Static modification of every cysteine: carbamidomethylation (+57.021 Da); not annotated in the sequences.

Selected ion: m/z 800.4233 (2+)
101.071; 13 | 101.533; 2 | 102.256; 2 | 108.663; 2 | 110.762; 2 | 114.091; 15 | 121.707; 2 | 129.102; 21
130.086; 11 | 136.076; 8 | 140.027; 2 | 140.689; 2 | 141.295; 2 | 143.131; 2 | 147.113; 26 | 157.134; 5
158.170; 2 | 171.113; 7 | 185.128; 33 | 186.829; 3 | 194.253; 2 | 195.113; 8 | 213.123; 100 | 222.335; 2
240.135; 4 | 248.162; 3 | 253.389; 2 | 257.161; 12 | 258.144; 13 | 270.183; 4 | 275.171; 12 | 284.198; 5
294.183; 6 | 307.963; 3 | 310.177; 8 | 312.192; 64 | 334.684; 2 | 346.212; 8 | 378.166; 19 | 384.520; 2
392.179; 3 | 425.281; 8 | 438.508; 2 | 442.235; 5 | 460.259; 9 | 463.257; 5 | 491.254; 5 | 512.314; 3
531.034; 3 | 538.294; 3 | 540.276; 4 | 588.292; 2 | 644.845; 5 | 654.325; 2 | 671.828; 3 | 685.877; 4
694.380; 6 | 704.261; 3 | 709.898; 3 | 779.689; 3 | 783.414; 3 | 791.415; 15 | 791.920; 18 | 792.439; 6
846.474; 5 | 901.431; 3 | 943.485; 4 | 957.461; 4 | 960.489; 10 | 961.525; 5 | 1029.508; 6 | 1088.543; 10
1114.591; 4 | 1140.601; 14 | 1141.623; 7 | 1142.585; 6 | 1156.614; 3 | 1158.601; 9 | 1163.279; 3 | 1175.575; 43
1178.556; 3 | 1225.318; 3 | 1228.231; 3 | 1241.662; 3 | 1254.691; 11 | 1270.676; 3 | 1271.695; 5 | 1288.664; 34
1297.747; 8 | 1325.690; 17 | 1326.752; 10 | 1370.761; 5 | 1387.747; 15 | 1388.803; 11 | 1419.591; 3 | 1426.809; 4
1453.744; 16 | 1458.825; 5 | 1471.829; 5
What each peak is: 147.113 (y1) | 275.171 (y2) | 346.212 (y3) | 460.259 (y4) | 960.489 (y8) | 1088.543 (y9) | 1175.575 (y10) | 588.292 (y10 2+) | 1288.664 (y11) | 644.845 (y11 2+) | 1387.747 (y12) | 694.380 (y12 2+) | 213.123 (b2) | 312.192 (b3) | 425.281 (b4) | 512.314 (b5) | 1140.601 (b10) | 1325.690 (b12) | 1453.744 (b13) | 129.102 (y1-H2O) | 130.086 (y1-NH3) | 257.161 (y2-H2O) | 258.144 (y2-NH3) | 195.113 (b2-H2O) | 294.183 (b3-H2O) | 114.091 (a1) | 185.128 (a2) | 284.198 (a3) | 791.415 (p-H2O 2+) | 791.920 (p-NH3 2+) | 171.113 (internal-AV) | 101.071 (immonium Q)
Top candidate: [Acetyl]-VAVLSQNRTENAQK
How sure: almost certain, 99%
Not ruled out: nothing close
Modifications: acetylation on the N-terminus; Molecular formula: C66H114N22O24; Precursor error: -3.5 ppm; Matched intensity: 67%; Organism: Homo sapiens; Neutral mass: 1598.832 Da

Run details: The sample comes from Homo sapiens. Digestion enzyme: trypsin. The data were collected using HCD fragmentation.